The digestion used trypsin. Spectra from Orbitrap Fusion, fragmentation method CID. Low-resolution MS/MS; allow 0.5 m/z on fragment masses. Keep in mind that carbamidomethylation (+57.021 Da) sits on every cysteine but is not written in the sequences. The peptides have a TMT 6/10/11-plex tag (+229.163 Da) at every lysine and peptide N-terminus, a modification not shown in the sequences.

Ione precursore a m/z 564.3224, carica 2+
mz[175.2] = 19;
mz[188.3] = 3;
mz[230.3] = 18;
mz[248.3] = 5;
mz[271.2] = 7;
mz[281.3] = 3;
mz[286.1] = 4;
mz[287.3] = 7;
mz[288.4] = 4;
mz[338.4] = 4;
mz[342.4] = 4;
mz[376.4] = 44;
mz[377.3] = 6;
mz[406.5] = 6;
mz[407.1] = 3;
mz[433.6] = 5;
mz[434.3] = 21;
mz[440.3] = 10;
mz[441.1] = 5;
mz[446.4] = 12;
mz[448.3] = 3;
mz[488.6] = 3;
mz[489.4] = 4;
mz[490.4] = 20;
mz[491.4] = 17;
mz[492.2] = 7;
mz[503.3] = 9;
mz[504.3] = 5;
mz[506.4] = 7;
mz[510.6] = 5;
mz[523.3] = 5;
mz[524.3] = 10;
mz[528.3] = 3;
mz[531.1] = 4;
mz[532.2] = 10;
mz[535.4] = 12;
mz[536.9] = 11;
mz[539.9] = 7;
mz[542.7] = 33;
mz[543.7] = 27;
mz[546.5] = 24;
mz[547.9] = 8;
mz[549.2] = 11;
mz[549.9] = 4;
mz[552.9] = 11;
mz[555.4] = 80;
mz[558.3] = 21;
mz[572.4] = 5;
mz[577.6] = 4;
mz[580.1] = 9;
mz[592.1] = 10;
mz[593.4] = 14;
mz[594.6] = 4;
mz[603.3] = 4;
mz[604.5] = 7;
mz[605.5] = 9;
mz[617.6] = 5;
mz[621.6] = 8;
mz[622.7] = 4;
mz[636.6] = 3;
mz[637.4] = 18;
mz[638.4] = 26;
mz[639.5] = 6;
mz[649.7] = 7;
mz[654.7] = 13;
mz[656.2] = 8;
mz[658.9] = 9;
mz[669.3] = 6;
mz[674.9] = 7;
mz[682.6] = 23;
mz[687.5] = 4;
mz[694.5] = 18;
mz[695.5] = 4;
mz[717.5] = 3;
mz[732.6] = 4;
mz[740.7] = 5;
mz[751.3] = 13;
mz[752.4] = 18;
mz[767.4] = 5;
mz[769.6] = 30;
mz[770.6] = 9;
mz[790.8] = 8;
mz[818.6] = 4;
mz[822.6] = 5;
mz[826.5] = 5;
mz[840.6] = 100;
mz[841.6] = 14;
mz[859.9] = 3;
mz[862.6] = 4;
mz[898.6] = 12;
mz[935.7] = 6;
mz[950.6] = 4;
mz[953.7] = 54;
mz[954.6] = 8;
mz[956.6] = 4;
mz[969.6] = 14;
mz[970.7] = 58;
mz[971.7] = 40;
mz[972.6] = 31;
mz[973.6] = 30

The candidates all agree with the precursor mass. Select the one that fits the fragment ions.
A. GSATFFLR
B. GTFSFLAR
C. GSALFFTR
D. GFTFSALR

Option D.

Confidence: confident, 99%
Ions assigned: y1 (175.2) | b1 (287.3) | a2 (406.5) | b2 (434.3) | y4 (446.4) | b3 (535.4) | prec-H2O 2+ (555.4) | y5 (593.4) | y5 isotope (594.6) | y6 (694.5) | y6 isotope (695.5) | b5 (769.6) | b5 isotope (770.6) | b6-H2O (822.6) | b6 (840.6) | y7 (841.6) | b7-H2O (935.7) | b7 (953.7) | b7 isotope (954.6)